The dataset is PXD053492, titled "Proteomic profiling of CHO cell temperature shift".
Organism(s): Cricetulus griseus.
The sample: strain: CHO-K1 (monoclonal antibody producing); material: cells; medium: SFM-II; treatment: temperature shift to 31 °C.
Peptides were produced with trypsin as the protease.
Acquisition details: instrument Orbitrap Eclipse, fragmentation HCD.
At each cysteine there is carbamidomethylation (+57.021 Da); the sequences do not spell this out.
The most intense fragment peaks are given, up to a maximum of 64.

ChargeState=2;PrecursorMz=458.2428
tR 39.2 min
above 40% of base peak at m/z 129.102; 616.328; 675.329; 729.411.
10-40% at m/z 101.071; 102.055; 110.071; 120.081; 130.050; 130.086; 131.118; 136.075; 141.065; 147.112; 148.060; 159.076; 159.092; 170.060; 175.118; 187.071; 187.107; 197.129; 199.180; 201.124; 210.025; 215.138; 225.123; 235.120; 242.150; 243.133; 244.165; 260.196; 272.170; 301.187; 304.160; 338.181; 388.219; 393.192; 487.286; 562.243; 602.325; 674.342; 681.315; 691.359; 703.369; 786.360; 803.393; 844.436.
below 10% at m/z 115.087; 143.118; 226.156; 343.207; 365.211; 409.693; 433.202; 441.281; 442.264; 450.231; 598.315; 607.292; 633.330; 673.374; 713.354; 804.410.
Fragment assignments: y1 147.112 | y2 244.165 | y3 301.187 | y4 388.219 | y5 487.286 | y6 616.328 | y7 729.411 | y7++ 365.211 | y8 844.436 | b2 187.071 | y1-H2O 129.102 | y1-NH3 130.086 | y2-H2O 226.156 | y6-H2O 598.315 | a2 159.076 | immonium E 102.055
Suggested sequence: ADIEVSGPK (0.99)
Calculated monoisotopic mass: 914.4709 Da | Precursor error: +0.1 ppm | Matched intensity: 34% | Backbone bonds with an ion: 8 of 8 | Precursor neutral mass: 914.471 Da | Order taken from the database: none